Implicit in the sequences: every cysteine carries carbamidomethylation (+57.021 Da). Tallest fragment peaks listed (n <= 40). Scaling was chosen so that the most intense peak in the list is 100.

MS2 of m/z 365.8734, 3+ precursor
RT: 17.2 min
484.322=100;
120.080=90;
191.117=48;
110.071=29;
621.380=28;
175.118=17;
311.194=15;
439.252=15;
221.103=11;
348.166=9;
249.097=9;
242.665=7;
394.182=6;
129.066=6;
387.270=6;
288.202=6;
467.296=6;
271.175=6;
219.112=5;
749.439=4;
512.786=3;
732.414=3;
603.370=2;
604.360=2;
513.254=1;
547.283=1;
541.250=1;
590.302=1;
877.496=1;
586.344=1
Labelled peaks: immonium H 110.071 | immonium F 120.080 | internal GA 129.066 | y1 175.118 | a2 191.117 | b2 219.112 | y4++ 242.665 | y2-NH3 271.175 | y2 288.202 | y5++ 311.194 | y3 387.270 | internal GAQH 394.182 | y8++ 439.252 | y4-NH3 467.296 | y4 484.322 | y9++ 512.786 | y5-NH3 604.360 | y5 621.380 | y6-NH3 732.414 | y6 749.439 | y8 877.496
Best hit: AFGAQHPVIR (secure, 99%)
Explained intensity: 92%; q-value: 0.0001; Source protein: Delta(24)-sterol reductase (MSMEG_6283, A0R5R4); Taxon: Mycolicibacterium smegmatis; Order taken from the database: G3-A4

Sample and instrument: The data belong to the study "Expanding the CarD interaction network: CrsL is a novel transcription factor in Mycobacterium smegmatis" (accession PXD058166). organism=Mycolicibacterium smegmatis. The sample: material: cells; genotype: ApeB-FLAG; treatment: anhydrotetracycline induction; dose: 10 ng/mL anhydrotetracycline; time: stationary phase (24 h); medium: Middlebrook 7H9 with 0.2% glycerol and 0.05% Tween 80; extract: anti-FLAG immunoprecipitation eluate. Peptides were produced with trypsin as the protease. Acquisition: HCD on Orbitrap Fusion Lumos.